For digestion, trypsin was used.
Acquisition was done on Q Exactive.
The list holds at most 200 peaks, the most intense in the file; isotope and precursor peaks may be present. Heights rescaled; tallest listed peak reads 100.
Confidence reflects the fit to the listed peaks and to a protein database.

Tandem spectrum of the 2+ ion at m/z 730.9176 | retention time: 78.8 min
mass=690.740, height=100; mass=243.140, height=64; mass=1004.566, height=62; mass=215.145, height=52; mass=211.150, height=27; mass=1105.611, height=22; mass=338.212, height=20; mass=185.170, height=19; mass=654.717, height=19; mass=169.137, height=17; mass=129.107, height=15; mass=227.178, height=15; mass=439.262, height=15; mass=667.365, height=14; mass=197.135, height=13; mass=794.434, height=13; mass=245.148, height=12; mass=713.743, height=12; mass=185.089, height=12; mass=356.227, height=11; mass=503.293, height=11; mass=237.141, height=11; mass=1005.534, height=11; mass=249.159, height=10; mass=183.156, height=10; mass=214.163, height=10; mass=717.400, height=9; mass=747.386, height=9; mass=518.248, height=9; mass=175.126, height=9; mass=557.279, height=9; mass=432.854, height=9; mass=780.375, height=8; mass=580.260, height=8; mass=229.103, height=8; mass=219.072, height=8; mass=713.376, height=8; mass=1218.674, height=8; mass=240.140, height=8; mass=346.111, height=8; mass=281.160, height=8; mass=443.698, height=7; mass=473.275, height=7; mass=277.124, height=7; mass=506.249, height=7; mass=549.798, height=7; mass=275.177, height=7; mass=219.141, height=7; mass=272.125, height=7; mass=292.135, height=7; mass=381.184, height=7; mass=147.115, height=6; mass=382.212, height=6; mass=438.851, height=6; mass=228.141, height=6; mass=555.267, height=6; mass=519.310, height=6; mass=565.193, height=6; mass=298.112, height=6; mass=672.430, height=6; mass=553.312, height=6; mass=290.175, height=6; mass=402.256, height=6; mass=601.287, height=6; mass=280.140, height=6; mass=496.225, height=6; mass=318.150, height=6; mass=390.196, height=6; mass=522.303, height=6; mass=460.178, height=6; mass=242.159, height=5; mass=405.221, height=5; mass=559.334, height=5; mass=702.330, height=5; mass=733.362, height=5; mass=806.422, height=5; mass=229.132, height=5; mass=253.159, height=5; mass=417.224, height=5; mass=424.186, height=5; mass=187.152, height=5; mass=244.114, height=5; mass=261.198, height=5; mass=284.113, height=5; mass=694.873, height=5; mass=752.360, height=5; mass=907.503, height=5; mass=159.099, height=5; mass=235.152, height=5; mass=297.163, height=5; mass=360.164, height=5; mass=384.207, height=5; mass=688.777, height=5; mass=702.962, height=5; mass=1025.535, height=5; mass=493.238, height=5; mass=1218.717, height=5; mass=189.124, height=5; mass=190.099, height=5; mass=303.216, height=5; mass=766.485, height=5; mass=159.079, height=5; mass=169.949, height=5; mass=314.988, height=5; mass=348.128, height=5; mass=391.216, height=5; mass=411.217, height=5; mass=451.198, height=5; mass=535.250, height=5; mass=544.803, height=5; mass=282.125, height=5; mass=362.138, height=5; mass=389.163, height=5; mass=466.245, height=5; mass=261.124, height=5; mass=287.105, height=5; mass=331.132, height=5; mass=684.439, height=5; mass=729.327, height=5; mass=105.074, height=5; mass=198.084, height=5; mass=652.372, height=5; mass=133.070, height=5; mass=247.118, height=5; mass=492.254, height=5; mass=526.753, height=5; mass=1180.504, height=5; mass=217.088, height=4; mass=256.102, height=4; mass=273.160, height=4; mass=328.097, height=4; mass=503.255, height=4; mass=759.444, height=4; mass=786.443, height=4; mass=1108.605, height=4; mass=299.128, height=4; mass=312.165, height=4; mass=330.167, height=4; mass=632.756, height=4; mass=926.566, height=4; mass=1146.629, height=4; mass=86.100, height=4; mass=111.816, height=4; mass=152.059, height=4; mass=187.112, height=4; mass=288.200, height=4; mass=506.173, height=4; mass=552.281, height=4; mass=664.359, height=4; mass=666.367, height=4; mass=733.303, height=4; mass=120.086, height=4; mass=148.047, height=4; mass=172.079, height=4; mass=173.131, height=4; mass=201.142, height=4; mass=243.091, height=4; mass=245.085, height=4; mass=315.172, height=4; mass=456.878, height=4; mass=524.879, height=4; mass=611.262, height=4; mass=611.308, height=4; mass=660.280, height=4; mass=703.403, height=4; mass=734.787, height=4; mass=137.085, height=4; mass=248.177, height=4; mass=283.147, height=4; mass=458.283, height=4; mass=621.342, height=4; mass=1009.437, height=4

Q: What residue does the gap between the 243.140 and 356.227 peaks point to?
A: gap=113.087; residue=leucine or isoleucine (L/I); residue mass=113.084

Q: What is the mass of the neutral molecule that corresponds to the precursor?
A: Computed: 1459.821 Da. Method: (m/z − 1.00728) × 2.

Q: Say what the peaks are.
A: 175.126 y1, 503.293 y4, 666.367 y5, 794.434 y6, 907.503 y7, 1004.566 y8, 1105.611 y9, 553.312 y9++, 1218.674 y10, 243.140 b2, 356.227 b3, 544.803 y9-NH3++, 338.212 b3-H2O, 439.262 b4-H2O, 215.145 a2, 405.221 internal-LQY, 492.254 internal-YQVT, 86.100 imm L/I

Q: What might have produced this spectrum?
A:
  EILTPLQYQVTR | 0.99

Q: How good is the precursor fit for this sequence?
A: The computed m/z is 730.9090; the error is therefore +11.7 ppm.